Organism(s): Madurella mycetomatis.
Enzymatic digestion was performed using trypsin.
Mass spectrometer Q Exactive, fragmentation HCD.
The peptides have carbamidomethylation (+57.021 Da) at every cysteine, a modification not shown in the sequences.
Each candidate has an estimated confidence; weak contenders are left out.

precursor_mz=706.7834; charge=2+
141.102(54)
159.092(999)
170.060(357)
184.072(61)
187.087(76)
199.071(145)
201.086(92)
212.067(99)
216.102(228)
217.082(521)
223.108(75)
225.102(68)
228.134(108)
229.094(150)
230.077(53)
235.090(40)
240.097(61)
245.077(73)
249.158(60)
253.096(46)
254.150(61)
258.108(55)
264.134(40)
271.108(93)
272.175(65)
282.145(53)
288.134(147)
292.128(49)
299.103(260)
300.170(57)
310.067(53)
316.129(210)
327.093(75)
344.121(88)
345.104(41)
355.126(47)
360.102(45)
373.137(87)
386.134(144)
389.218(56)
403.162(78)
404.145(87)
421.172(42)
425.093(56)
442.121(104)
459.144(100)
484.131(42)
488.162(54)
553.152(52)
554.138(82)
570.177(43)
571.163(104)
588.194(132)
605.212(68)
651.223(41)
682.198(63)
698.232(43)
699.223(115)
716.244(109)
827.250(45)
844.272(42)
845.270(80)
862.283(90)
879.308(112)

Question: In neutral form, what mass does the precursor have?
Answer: 1411.552 Da. Working: subtract the proton mass 1.00728 from the m/z, then multiply by 2.

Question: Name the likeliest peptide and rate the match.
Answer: NNDDEQYIWES
Certainty: confident

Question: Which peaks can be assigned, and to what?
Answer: 235.090 = y2; 421.172 = y3; 229.094 = b2; 344.121 = b3; 459.144 = b4; 588.194 = b5; 716.244 = b6; 879.308 = b7; 217.082 = y2-H2O; 403.162 = y3-H2O; 212.067 = b2-NH3; 327.093 = b3-NH3; 442.121 = b4-NH3; 570.177 = b5-H2O; 571.163 = b5-NH3; 698.232 = b6-H2O; 699.223 = b6-NH3; 862.283 = b7-NH3; 316.129 = a3; 230.077 = internal ND; 240.097 = internal EQ-H2O; 245.077 = internal DE; 258.108 = internal EQ; 264.134 = internal QY-CO; 272.175 = internal IW-CO; 292.128 = internal QY; 300.170 = internal IW; 345.104 = internal NDD; 355.126 = internal DEQ-H2O; 360.102 = internal DDE; 373.137 = internal DEQ; 488.162 = internal DDEQ; 159.092 = imm. W

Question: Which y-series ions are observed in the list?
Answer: y2 and y3.